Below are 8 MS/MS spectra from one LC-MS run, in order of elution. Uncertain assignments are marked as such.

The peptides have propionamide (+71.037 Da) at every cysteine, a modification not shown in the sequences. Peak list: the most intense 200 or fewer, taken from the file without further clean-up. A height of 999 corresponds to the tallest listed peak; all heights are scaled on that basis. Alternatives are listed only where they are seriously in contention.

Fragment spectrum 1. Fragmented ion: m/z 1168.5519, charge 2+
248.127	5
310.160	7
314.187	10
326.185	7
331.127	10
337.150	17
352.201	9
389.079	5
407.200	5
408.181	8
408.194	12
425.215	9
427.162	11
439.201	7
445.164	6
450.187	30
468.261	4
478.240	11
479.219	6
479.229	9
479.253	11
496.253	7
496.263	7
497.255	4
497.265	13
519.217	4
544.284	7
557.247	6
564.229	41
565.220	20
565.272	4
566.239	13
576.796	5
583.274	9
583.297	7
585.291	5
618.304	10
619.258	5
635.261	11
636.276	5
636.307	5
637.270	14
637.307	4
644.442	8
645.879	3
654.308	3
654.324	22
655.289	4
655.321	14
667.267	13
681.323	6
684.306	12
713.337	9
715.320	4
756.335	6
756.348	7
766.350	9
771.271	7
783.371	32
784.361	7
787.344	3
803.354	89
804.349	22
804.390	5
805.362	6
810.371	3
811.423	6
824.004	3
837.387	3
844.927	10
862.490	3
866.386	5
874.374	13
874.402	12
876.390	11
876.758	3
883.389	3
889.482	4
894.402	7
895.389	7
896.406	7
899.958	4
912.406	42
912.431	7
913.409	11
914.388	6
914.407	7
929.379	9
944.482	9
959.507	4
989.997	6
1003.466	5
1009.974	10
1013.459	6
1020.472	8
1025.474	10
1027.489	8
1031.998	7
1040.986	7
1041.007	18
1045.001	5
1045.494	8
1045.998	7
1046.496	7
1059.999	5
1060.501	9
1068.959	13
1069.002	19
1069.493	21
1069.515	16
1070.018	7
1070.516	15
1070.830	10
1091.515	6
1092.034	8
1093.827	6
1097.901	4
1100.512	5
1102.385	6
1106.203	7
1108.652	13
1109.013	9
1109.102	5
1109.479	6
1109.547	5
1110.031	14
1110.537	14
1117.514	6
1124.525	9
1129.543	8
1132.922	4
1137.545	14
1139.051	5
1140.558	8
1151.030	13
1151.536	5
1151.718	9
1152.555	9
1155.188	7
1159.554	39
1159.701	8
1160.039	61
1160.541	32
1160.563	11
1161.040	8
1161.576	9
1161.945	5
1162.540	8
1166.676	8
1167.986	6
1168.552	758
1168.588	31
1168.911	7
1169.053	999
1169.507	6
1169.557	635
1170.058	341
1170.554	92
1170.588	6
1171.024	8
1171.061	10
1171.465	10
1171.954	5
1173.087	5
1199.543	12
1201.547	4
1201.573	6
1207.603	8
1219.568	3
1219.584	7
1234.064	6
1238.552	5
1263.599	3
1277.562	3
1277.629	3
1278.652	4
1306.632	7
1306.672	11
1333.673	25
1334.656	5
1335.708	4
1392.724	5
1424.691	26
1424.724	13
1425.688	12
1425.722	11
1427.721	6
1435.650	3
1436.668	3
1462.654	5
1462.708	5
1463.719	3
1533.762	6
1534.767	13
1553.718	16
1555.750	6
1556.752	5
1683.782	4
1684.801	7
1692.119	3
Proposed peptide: AQGPAASAEEPKPVEAPAANSDQT
Assignment confidence: 0.99
Lower-ranked matches: none
Mods: none | Molecular formula: C97H154N28O39 | Mass error: -1.5 ppm | Protein's organism: Homo sapiens | Neutral mass: 2335.089 Da
Annotation: y2 +QT 248.127, y4 +SD 450.187, y5 +N 564.229, y6 +A 635.261, y8 +PA 803.354, y9 +A 874.402, y12 +PVE 1199.543, y14 +PK 1424.691, y15 +E 1553.718, y22++ 1069.002, b5 425.215, b6 +A 496.253, b7 +S 583.274, b8 +A 654.324, b9 +E 783.371, b10 +E 912.406, b12 +PK 1137.545, b14 +PV 1333.673, b15 +E 1462.708, b16 +A 1533.762, b22++ 1045.001, b23++ +Q 1109.013, y21-NH3++ 1031.998, y22-H2O++ 1059.999, y22-NH3++ 1060.501, y23-NH3++ 1124.525, b4-NH3 337.150, b5-H2O 407.200, b5-NH3 408.194, b6-H2O 478.240, b6-NH3 479.229, b7-H2O 565.272, b8-H2O 636.307, b9-NH3 766.350, b10-H2O 894.402, b10-NH3 895.389, b18-NH3 1684.801, b23-NH3++ 1100.512, precursor-H2O++ 1159.554, precursor-NH3++ 1160.039, precursor++ 1168.552, SDQ internal 331.127, NSDQ internal 445.164, b6 13C 497.255, b8-H2O 13C 637.307, b8 13C 655.321, b10 13C 913.409, b10 13C2 914.407, b22++ 13C 1045.494, b22++ 13C2 1045.998, b22++ 13C3 1046.496, precursor-NH3++ 13C 1160.541, precursor-NH3++ 13C2 1161.040, precursor++ 13C 1169.053, precursor++ 13C2 1169.557, precursor++ 13C3 1170.058, y14 13C 1425.688, b15 13C 1463.719

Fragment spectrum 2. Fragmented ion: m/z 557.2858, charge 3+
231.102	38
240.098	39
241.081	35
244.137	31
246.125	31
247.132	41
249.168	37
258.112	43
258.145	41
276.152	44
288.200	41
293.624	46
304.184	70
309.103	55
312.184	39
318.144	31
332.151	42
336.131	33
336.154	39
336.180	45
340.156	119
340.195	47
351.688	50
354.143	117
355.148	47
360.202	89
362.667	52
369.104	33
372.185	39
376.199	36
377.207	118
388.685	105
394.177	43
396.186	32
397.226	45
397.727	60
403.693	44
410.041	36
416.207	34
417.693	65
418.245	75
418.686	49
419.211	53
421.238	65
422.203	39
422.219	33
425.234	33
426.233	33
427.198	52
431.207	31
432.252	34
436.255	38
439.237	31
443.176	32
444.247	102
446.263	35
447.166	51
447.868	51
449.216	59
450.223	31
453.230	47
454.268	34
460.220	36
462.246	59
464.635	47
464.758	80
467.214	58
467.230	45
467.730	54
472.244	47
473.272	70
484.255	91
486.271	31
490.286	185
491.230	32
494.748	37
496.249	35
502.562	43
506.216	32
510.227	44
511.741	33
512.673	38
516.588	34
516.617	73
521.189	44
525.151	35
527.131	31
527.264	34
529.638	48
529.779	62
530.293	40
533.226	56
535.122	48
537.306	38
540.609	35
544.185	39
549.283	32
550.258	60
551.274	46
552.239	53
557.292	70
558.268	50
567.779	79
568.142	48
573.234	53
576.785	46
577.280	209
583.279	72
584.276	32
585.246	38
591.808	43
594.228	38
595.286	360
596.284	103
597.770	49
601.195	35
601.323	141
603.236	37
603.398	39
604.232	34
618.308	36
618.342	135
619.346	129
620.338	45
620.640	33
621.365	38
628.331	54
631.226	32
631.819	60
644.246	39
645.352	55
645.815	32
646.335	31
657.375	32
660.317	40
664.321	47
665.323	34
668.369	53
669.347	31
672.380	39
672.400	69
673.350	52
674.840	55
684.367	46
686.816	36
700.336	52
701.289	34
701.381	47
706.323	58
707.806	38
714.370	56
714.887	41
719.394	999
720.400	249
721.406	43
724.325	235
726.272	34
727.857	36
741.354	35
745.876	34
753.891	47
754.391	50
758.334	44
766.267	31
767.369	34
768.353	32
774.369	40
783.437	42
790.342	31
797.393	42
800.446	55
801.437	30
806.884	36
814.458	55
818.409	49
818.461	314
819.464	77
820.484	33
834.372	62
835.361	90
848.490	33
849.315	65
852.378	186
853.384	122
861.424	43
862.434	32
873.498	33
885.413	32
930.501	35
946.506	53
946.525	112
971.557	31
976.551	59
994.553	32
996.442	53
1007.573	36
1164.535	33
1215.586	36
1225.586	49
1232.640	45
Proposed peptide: N[Deamidated]HTLQEQVTQLTEK
Assignment confidence: 0.98
Lower-ranked matches: none
Mods: deamidation on N1 | Molecular formula: C70H116N20O27 | Mass error: +2.2 ppm | Protein's organism: Homo sapiens | Neutral mass: 1668.836 Da
Annotation: y2 +EK 276.152, y3 +T 377.207, y4 +L 490.286, y5 +Q 618.342, y6 +T 719.394, y6++ 360.202, y7 +V 818.461, y8 +Q 946.525, b3 +N[Deamidated]HT 354.143, b4 +L 467.230, b5 +Q 595.286, b6 +E 724.325, b6++ 362.667, b7 +Q 852.378, y2-H2O 258.145, y5-NH3 601.323, y6-H2O 701.381, y6-NH3++ 351.688, y7-H2O 800.446, y7-NH3 801.437, y8-H2O++ 464.758, y9-NH3++ 529.779, b3-H2O 336.131, b4-H2O 449.216, b5-H2O 577.280, b6-H2O 706.323, b7-H2O 834.372, b7-NH3 835.361, b7-H2O++ 417.693, precursor-H2O+++ 551.274, TQLT internal 444.247, TLQE internal 472.244, b3 13C 355.148, b4-H2O 13C 450.223, b5 13C 596.284, y6 13C 720.400, y6 13C2 721.406, y7 13C 819.464, b7 13C 853.384

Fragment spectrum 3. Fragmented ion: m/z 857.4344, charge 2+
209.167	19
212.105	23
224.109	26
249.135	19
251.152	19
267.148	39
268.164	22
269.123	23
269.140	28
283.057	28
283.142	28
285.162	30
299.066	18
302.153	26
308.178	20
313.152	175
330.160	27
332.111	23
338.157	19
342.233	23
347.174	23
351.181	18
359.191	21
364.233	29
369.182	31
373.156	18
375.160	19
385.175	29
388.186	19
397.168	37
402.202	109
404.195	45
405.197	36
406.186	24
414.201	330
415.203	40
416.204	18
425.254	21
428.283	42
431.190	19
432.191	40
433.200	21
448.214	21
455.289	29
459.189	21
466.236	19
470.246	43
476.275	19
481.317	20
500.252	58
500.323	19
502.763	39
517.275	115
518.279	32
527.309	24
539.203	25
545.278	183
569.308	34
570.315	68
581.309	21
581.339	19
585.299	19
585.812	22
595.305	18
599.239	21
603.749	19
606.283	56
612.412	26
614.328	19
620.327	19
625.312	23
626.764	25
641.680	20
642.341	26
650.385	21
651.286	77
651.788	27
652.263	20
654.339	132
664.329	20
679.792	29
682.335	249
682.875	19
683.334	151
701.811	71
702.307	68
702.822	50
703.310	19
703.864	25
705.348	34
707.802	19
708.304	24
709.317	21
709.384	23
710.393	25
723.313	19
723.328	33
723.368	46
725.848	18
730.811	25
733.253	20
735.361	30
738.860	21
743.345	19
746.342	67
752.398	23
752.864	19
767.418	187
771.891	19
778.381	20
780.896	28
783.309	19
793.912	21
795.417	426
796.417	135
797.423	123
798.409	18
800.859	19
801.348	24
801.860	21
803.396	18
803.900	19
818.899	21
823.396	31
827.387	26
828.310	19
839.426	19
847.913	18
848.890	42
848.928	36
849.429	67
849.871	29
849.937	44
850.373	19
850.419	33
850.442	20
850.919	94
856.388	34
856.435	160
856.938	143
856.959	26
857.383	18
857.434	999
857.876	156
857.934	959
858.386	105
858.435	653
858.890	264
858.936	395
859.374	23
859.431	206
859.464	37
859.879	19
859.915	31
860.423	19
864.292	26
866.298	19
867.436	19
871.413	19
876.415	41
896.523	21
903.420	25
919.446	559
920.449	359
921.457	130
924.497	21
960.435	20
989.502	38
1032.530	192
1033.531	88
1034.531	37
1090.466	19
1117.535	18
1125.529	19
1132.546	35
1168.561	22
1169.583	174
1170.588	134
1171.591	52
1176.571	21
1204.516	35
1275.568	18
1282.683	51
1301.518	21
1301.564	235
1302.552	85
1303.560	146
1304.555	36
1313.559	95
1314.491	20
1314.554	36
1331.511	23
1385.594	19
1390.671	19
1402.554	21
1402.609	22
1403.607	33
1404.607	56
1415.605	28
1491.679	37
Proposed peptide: GPNYLHIPVNCPYR
Assignment confidence: 0.75
Lower-ranked matches: anything else - 0.25
Neutral mass: 1712.854 Da
Annotation: y5 723.328, y7 +PV 919.446, y8 +I 1032.530, y9 +H 1169.583, y9++ 585.299, y10 +L 1282.683, y11++ +Y 723.368, b3 +GPN 269.123, b4 +Y 432.191, b5 +L 545.278, b6 +H 682.335, b7 +I 795.417, y12-NH3++ 771.891, b6-H2O 664.329, b7-NH3 778.381, a4 404.195, a5 517.275, a6 654.339, a7 767.418, precursor-NH3++ 848.928, precursor++ 857.434, LHI internal 364.233, PNYLH internal 625.312, a5 13C 518.279, b6 13C 683.334, b7 13C 796.417, b7 13C2 797.423, precursor-NH3++ 13C 849.429, precursor-NH3++ 13C2 849.937, precursor-NH3++ 13C3 850.442, precursor++ 13C 857.934, precursor++ 13C2 858.435, precursor++ 13C3 858.936, y7 13C 920.449, y7 13C2 921.457, y8 13C 1033.531, y8 13C2 1034.531, y9 13C 1170.588, y9 13C2 1171.591

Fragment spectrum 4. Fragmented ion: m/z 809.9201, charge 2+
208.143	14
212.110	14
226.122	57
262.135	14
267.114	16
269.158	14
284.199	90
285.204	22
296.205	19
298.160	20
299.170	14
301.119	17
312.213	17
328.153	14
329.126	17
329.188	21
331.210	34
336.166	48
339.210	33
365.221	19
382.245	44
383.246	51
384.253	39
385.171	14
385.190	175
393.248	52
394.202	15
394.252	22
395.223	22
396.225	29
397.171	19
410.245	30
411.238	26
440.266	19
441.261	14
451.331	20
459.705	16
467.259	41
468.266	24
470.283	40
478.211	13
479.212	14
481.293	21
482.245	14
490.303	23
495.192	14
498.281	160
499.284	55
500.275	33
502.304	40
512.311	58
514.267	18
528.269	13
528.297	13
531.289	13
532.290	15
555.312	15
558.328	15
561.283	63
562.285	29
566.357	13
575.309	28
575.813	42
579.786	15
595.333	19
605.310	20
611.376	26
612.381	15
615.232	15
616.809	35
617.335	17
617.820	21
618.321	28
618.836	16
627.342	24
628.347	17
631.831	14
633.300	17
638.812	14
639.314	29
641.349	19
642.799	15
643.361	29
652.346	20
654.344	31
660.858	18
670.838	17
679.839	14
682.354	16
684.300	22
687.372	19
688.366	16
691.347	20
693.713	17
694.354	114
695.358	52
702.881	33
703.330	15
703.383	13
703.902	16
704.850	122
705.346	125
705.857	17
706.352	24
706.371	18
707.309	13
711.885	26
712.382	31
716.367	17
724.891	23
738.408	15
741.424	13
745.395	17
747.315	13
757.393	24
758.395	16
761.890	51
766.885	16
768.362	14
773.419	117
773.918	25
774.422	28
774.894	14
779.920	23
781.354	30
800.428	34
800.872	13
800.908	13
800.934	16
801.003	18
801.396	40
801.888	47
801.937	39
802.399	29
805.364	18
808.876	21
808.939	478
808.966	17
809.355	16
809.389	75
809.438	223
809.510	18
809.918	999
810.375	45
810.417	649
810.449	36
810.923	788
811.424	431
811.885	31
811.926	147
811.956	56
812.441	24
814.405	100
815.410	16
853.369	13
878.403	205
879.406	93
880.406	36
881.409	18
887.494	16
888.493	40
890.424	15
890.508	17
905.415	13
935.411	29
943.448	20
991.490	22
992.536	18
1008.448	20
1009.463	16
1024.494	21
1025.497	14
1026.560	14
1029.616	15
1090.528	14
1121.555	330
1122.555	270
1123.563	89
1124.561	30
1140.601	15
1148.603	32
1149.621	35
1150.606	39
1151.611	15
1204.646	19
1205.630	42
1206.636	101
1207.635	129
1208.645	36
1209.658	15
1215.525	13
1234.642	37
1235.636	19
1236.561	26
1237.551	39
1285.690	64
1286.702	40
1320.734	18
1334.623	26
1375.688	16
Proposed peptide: PICLPSKDYAEVGR
Assignment confidence: 0.80
Lower-ranked matches: anything else - 0.20
Neutral mass: 1617.826 Da
Annotation: y3 +VGR 331.210, y5 +AE 531.289, y6 +Y 694.354, y9 +SKD 1024.494, y10 +P 1121.555, y10++ 561.283, y11 +L 1234.642, y12++ +C 704.850, b3 +PIC 385.190, b4 +L 498.281, b5 +P 595.333, b6 +S 682.354, y5-NH3 514.267, a4 470.283, precursor-H2O++ 800.908, precursor-NH3++ 801.396, precursor++ 809.918, b4 13C 499.284, y6 13C 695.358, y12++ 13C 705.346, precursor++ 13C 810.417, precursor++ 13C2 810.923, precursor++ 13C3 811.424, y9 13C 1025.497, y10 13C 1122.555, y10 13C2 1123.563, y10 13C3 1124.561, y11 13C 1235.636

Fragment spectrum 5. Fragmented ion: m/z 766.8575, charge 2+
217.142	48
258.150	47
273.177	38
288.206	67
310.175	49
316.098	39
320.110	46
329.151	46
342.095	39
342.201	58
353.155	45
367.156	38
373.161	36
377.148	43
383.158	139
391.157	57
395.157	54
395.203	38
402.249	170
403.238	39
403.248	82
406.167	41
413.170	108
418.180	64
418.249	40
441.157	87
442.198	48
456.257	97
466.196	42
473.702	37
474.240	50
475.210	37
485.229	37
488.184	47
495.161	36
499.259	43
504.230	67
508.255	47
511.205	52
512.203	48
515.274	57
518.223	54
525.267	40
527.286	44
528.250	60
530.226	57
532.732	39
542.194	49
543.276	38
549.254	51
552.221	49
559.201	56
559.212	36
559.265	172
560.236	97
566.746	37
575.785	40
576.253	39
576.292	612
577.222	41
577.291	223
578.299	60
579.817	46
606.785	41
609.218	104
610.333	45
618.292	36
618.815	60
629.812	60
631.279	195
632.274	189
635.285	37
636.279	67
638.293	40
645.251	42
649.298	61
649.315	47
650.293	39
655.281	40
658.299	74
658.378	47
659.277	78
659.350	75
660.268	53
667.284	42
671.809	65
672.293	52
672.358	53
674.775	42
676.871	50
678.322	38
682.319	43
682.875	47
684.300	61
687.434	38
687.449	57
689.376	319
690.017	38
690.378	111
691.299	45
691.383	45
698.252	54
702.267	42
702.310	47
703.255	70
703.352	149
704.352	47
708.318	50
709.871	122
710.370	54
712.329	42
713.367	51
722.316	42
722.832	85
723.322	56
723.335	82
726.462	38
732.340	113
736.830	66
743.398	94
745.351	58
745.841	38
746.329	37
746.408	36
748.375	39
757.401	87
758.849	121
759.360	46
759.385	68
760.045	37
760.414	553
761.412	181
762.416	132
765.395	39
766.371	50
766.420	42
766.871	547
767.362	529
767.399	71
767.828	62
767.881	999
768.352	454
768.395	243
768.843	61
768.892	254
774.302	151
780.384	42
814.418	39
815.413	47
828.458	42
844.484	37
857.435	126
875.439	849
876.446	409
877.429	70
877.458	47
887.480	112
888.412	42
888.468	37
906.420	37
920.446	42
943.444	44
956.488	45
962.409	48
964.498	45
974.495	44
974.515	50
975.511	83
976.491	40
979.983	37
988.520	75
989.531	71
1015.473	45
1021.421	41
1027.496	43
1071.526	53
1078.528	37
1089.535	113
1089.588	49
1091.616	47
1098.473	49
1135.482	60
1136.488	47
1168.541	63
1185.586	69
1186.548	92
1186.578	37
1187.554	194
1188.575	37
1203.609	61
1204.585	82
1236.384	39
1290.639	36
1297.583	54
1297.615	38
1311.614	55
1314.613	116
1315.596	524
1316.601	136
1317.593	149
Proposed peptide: unassigned
Neutral mass: 1531.700 Da

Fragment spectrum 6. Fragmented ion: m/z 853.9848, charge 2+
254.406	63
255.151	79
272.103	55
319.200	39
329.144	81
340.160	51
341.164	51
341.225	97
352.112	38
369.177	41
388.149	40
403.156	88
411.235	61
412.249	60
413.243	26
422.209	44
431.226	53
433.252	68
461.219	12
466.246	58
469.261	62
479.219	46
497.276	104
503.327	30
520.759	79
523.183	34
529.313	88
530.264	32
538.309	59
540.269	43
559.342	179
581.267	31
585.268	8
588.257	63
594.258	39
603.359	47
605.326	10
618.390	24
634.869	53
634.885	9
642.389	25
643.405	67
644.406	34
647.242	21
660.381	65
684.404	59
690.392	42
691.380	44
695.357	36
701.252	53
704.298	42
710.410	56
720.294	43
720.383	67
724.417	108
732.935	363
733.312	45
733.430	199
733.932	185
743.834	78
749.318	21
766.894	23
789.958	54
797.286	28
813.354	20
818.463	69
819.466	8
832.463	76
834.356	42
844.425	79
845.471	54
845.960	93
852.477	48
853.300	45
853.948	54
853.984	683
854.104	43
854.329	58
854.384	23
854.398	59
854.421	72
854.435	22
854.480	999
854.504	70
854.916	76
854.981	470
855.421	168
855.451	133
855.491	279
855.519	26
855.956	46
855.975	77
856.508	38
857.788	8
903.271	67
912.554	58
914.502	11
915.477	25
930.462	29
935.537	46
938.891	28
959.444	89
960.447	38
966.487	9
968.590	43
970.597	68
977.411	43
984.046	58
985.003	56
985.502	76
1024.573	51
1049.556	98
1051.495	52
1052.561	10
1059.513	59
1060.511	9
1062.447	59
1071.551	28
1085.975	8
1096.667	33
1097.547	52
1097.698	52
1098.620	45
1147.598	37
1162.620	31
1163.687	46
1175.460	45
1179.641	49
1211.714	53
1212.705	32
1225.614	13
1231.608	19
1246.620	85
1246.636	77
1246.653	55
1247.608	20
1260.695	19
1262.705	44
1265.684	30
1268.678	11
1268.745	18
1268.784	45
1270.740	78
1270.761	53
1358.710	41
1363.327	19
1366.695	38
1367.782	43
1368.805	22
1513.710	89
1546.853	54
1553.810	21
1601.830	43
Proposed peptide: AGNPVGDKLNVITVGPR
Assignment confidence: 0.99
Lower-ranked matches: none
Mods: none | Molecular formula: C74H127N23O23 | Mass error: +4.4 ppm | Protein's organism: Homo sapiens | Neutral mass: 1705.955 Da
Annotation: y5 529.313, y6 +I 642.389, y9 +LNV 968.590, y10 +K 1096.667, y11 +D 1211.714, y12 +G 1268.745, y12++ 634.869, y13 +V 1367.782, y13++ 684.404, y14++ +P 732.935, y15++ +N 789.958, y16++ +G 818.463, b4 340.160, b10 966.487, y4-NH3 411.235, y14-NH3++ 724.417, b5-NH3 422.209, b6-NH3 479.219, b7-NH3 594.258, precursor-NH3++ 845.471, precursor++ 853.984, PVGD internal 369.177, PVGDK internal 497.276, y14++ 13C 733.430, y14++ 13C2 733.932

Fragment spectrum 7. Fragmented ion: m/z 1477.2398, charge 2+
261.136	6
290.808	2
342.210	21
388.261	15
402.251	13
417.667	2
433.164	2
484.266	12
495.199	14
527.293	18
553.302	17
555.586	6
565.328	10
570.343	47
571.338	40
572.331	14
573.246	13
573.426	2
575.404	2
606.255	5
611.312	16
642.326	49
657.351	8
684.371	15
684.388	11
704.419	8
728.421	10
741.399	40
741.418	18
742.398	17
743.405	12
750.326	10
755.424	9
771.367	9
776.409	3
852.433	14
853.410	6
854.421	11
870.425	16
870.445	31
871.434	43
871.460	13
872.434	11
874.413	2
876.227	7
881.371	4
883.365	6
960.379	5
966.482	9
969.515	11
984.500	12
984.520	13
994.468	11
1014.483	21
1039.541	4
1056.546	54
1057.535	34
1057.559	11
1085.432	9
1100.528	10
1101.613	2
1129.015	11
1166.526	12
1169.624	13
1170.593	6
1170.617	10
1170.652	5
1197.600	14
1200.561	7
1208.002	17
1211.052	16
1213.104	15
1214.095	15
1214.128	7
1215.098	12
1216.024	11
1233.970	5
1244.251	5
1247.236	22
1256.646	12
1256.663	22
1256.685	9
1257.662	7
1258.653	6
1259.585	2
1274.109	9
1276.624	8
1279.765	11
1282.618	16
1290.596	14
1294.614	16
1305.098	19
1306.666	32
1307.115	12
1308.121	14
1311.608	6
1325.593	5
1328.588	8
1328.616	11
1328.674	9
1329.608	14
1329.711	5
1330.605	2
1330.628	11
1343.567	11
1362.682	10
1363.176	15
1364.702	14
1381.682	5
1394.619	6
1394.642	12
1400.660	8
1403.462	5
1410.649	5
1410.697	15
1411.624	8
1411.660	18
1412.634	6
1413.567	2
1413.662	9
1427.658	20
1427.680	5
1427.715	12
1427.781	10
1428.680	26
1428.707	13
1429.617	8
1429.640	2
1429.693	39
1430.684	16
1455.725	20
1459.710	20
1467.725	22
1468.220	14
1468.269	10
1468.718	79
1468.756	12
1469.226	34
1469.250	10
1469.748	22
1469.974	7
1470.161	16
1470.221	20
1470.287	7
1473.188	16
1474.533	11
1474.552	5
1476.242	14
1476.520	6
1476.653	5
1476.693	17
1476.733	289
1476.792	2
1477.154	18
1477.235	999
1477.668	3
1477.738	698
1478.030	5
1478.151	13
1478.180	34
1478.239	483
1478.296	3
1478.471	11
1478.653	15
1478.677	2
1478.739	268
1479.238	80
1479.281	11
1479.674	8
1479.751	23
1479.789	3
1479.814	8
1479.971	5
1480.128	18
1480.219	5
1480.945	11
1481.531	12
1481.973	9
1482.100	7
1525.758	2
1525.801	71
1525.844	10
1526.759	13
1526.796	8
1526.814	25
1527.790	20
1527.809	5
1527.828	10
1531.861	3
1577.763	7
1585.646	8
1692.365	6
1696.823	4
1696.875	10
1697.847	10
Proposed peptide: LDLWNLNNDTEVPTASISVEGNPALNR isolated at M+1
Assignment confidence: 0.40
Lower-ranked matches: LDLWNLNN[Deamidated]DTEVPTASISVEGNPALNR - 0.30; LDLWNLN[Deamidated]NDTEVPTASISVEGNPALNR - 0.15; anything else - 0.15
Protein's organism: Homo sapiens | Neutral mass: 2952.465 Da (M+1 peak)
Annotation (top candidate): y3 +LNR 402.251, y5 +PA 570.343, y6 +N 684.371, y7 +G 741.399, y8 +E 870.445, y9 +V 969.515, y10 +S 1056.546, y11 +I 1169.624, y12 +S 1256.663, y15 +PTA 1525.801, y23++ 1213.104, y25++ +LW 1362.682, b5 642.326, b11 1328.616, b12 +V 1427.680, b15 +PTA 1696.823, y8-NH3 853.410, b7-NH3 852.433, b8-NH3 966.482, b12-NH3 1410.649, precursor-H2O++ 1467.725, precursor++ 1476.733, y7 13C 742.398, y7 13C2 743.405, y8-NH3 13C 854.421, y11 13C 1170.617, y12 13C 1257.662, y25++ 13C 1363.176, b12-NH3 13C 1411.660, b12 13C 1428.680, precursor-H2O++ 13C 1468.220, precursor++ 13C 1477.235, precursor++ 13C2 1477.738, y15 13C 1526.796, y15 13C2 1527.809

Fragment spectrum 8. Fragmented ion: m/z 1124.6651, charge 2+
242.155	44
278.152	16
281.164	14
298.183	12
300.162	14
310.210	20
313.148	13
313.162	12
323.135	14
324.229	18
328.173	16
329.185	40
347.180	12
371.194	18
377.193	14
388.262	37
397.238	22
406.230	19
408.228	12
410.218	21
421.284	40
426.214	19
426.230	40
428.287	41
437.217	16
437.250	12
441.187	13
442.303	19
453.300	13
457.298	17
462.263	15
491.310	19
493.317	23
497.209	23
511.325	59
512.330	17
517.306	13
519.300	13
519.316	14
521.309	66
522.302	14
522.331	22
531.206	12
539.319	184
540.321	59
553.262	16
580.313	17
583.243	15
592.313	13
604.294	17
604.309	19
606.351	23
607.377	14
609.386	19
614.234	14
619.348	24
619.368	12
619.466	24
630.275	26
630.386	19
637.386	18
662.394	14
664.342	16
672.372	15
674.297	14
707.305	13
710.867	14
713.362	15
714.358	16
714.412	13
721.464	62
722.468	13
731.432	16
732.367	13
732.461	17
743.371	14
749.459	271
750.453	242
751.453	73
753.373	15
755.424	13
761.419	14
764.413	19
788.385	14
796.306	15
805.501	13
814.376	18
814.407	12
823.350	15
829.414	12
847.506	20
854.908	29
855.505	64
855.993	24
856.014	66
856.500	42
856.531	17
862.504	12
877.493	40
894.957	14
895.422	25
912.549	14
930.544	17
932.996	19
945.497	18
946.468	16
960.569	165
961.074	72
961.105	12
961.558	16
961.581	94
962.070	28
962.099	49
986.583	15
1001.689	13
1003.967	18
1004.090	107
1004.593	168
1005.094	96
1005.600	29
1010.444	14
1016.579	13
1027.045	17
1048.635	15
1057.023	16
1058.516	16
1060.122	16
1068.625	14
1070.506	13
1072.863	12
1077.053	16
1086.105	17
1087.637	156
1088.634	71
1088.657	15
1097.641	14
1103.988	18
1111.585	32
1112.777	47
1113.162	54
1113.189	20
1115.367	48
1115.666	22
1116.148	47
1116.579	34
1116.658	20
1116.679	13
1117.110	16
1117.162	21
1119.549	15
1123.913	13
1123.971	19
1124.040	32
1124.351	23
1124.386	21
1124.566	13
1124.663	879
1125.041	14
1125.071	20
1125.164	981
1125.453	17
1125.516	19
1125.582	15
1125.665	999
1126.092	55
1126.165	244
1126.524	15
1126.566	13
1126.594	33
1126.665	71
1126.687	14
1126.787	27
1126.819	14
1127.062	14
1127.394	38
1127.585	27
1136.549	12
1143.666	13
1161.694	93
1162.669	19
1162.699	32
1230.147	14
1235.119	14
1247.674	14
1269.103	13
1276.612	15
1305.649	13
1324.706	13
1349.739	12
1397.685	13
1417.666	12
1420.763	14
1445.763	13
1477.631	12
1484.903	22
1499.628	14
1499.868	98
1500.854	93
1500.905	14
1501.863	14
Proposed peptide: LQSPLPLPTTLPLLSASIASTK
Assignment confidence: 0.90
Lower-ranked matches: none
Mods: none | Molecular formula: C103H178N24O31 | Mass error: +3.0 ppm | Protein's organism: Homo sapiens | Neutral mass: 2247.316 Da
Annotation: y4 406.230, y5 +I 519.316, y6 +S 606.351, y8 +SA 764.413, y9 +L 877.493, y11 +PL 1087.637, y15 1499.868, y17++ +PL 855.505, y19++ +PL 960.569, y20++ +S 1004.090, b3 +LQS 329.185, b4 +P 426.230, b5 +L 539.319, b7 +PL 749.459, b11 1161.694, b14 +PLL 1484.903, b4-H2O 408.228, b5-H2O 521.309, b5-NH3 522.302, b6-NH3 619.348, b7-H2O 731.432, b9-NH3 930.544, b11-H2O 1143.666, a5 511.325, a7 721.464, precursor-H2O++ 1115.666, precursor-NH3++ 1116.148, precursor++ 1124.663, QSP internal 313.148, LPL internal 324.229, PLPL internal 421.284, a5 13C 512.330, b5 13C 540.321, a7 13C 722.468, y17++ 13C 856.014, y19++ 13C 961.074, y19++ 13C2 961.581, y20++ 13C 1004.593, y20++ 13C2 1005.094, y20++ 13C3 1005.600, y11 13C 1088.634, precursor-NH3++ 13C 1116.658, precursor-NH3++ 13C2 1117.162, precursor++ 13C 1125.164, b11 13C 1162.699

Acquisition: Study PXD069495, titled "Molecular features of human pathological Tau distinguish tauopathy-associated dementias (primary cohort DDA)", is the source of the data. Derived from Homo sapiens. Sample conditions: material: cerebral cortex; clinical group: Alzheimer disease; extract: sarkosyl-insoluble fraction. The proteins underwent trypsin digestion. The data come from timsTOF Pro.